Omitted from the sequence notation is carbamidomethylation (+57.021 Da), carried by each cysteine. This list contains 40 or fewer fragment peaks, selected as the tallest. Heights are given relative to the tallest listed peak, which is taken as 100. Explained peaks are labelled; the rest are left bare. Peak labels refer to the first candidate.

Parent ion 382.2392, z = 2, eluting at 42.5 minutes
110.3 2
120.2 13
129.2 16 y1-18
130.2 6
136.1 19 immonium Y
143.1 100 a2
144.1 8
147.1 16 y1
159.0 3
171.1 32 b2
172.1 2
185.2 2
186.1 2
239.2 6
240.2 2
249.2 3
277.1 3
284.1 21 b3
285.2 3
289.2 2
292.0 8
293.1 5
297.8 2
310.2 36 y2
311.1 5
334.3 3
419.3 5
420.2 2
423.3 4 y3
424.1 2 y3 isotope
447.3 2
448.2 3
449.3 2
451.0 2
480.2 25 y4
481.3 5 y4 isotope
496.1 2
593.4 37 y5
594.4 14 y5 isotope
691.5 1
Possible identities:
1. AVLGLYK [secure]
Modifications: none | Molecular formula: C37H62N8O9 | Calculated mass: 762.4640 Da | Share of listed intensity explained: 77% | Neutral mass: 762.464 Da | Order not shown by the fragments: A1-V2

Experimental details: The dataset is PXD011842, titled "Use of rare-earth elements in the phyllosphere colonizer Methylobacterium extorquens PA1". Sample origin: Methylorubrum extorquens PA1. Protein cleavage by trypsin. The instrument was Orbitrap Fusion, and the fragmentation method was HCD. Low-resolution MS/MS; allow 0.5 m/z on fragment masses.